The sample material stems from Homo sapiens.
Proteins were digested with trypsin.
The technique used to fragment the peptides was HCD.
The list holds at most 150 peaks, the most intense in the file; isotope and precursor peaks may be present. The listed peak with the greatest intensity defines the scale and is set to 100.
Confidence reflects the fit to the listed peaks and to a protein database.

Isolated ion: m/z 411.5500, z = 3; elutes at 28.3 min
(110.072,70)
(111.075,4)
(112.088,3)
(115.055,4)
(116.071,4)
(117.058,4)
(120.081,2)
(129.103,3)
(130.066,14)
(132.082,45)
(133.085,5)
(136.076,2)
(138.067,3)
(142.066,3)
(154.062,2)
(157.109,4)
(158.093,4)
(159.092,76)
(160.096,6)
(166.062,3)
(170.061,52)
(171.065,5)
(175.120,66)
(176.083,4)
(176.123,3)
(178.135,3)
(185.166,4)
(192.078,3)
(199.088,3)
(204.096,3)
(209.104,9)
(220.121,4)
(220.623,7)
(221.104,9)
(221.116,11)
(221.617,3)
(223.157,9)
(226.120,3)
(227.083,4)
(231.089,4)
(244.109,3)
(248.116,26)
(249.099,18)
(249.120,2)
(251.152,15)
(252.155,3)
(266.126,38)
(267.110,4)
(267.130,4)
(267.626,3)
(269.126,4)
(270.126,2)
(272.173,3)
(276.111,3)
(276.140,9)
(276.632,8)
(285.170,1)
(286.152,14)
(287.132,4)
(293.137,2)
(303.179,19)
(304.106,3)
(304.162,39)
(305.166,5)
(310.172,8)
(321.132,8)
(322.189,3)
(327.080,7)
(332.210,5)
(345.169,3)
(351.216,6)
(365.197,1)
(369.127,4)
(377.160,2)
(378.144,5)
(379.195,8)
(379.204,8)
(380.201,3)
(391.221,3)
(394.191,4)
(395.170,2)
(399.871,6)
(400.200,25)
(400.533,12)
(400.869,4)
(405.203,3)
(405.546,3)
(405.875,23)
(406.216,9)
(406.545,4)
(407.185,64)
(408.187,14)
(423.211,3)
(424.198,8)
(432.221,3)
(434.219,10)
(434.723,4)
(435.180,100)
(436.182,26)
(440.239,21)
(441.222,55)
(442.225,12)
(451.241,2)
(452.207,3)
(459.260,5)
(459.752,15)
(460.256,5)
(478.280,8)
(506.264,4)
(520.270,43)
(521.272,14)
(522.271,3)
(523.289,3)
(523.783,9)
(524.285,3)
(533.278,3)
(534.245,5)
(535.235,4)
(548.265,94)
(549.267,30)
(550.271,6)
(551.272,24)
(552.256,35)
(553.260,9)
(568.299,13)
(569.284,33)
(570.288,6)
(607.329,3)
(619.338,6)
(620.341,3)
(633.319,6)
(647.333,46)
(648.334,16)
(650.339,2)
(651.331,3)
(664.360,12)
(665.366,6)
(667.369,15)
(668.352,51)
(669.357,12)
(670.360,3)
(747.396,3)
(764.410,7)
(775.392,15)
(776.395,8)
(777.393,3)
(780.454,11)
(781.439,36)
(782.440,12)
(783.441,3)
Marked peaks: 175.120 (y1 +R), 304.162 (y2 +Q(deam)), 441.222 (y3 +H), 221.116 (y3++), 569.284 (y4 +Q), 668.352 (y5 +V), 781.439 (y6 +L), 391.221 (y6++), 459.752 (y7++ +H), 523.783 (y9++ +GA), 244.109 (b2 +WG), 452.207 (b4 +AH), 664.360 (b6 +LV), 157.109 (y1-H2O), 158.093 (y1-NH3), 286.152 (y2-H2O), 287.132 (y2-NH3), 423.211 (y3-H2O), 424.198 (y3-NH3), 551.272 (y4-H2O), 552.256 (y4-NH3), 276.632 (y4-NH3++), 651.331 (y5-NH3), 764.410 (y6-NH3), 451.241 (y7-NH3++), 775.392 (b7-NH3), 405.546 (precursor-H2O+++), 405.875 (precursor-NH3+++), 266.126 (int GAH), 322.189 (int AHL), 365.197 (int VQH), 395.170 (int QHQ(deam)), 478.280 (int HLVQ), 110.072 (H immonium), 112.088 (R-NH3 immonium), 159.092 (W immonium), 111.075 (H immonium M+1), 160.096 (W immonium M+1), 176.123 (y1 M+1), 221.617 (y3++ M+1), 267.130 (int GAH M+1), 305.166 (y2 M+1), 442.225 (y3 M+1), 460.256 (y7++ M+1), 524.285 (y9++ M+1), 553.260 (y4-NH3 M+1), 570.288 (y4 M+1), 665.366 (b6 M+1), 669.357 (y5 M+1), 670.360 (y5 M+2), 776.395 (b7-NH3 M+1), 777.393 (b7-NH3 M+2), 782.440 (y6 M+1), 783.441 (y6 M+2)
Top candidate: WGAHLVQHQ(deam)R
Confidence in the match: medium, 65%
Lower-ranked matches: WGAHLVQ(deam)HQR - very low, 30%
Too few site-determining ions to place the modification firmly.
Protein match: Zinc finger protein 232 (ZNF232, Q9UNY5)
Residues: 370-379
Neutral mass: 1231.628 Da